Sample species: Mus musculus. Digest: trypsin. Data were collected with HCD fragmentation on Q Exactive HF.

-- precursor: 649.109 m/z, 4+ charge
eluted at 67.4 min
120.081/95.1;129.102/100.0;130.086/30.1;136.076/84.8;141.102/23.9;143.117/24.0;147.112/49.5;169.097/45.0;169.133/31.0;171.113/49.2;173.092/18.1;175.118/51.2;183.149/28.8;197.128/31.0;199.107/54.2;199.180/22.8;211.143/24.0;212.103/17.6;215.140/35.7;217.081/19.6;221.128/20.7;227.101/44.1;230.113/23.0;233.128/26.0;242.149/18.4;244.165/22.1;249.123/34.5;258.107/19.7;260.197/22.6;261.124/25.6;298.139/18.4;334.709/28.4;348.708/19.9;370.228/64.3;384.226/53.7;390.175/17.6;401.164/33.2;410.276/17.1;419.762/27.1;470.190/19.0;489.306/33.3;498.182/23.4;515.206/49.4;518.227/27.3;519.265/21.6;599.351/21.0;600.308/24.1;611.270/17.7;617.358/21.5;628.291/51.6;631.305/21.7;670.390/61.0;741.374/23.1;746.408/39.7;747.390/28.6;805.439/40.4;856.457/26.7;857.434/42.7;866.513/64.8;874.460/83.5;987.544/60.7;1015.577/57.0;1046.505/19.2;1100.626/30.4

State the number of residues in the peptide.
The peptide has 23 residues.

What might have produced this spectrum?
{"APLKPYPVPTSDNILIQEQTQLK": "very strong, 99%"}

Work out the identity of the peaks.
147.11 is y1 | 260.20 is y2 | 489.31 is y4 | 617.36 is y5 | 746.41 is y6 | 874.46 is y7 | 987.54 is y8 | 1100.63 is y9 | 169.10 is b2 | 410.28 is b4 | 670.39 is b6 | 384.23 is b7++ | 866.51 is b8 | 129.10 is y1-H2O | 130.09 is y1-NH3 | 599.35 is y5-H2O | 856.46 is y7-H2O | 857.43 is y7-NH3 | 197.13 is b4-NH3++ | 141.10 is a2 | 401.16 is int(PTSD) | 515.21 is int(PTSDN) | 628.29 is int(PTSDNI) | 136.08 is imm(Y)

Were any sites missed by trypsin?
Missed cleavages: none.

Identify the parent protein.
Isoleucine--tRNA ligase, cytoplasmic (Iars1, Q8BU30), residues 1039 to 1061.

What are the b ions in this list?
b2, b4, b6, b7 and b8.

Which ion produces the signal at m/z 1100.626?
You are looking at y9 at m/z 1100.626, which corresponds to the last 9 residues (LIQEQTQLK), charge 1+.